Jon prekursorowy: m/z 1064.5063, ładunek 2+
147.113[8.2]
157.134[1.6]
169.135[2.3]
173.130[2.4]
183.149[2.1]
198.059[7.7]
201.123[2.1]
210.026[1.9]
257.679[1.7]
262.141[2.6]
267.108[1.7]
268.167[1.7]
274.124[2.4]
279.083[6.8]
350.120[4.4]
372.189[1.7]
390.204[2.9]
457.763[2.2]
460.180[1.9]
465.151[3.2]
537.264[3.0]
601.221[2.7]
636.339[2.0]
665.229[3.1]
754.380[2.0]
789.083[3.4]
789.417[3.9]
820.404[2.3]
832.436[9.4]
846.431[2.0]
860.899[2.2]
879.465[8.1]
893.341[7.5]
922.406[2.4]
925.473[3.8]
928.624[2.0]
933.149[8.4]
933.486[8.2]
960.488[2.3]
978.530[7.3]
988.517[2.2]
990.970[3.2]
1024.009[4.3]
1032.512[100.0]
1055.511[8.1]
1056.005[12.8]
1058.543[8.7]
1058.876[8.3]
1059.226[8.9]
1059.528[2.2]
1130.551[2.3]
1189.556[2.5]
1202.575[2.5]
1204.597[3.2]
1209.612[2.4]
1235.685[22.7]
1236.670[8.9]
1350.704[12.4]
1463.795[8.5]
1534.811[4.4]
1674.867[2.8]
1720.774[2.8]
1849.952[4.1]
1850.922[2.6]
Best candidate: MM[Oxidation]ADEALDSGLVSRVFQDK
P(correct): 0.50
Other contenders: M[Oxidation]MADEALDSGLVSRVFQDK 0.45
The doubt is over which residue is modified.
Source protein: Delta(3,5)-Delta(2,4)-dienoyl-CoA isomerase, mitochondrial (Ech1, O35459) | Position in protein: 231-249 | Protein's organism: Mus musculus | Observed mass: 2126.998 Da
Matched peaks (best match): y1 147.113 | y2 262.141 | y3 390.204 | y4 537.264 | y5 636.339 | y7 879.465 | y8 978.530 | y11 1235.685 | y12 1350.704 | y13 1463.795 | y14 1534.811 | y15^2+ 832.436 | y17 1849.952 | y17^2+ 925.473 | b2 279.083 | b3 350.120 | b4 465.151 | b6 665.229 | b8 893.341 | y3-18 372.189 | b16-18^2+ 860.899 | precursor-64^2+ 1032.512 | precursor-18^2+ 1055.511 | precursor-17^2+ 1056.005

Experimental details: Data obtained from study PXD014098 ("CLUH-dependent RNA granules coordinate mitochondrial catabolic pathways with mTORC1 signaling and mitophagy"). Sample origin: Mus musculus. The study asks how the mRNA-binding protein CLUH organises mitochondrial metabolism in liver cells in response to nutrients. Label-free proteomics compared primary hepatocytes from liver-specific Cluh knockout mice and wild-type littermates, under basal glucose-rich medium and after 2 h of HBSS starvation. Conditions of this sample: material: primary hepatocytes; genotype: liver-specific Cluh knockout. Digestion enzyme: trypsin. Instrument = Q Exactive; fragmentation = HCD.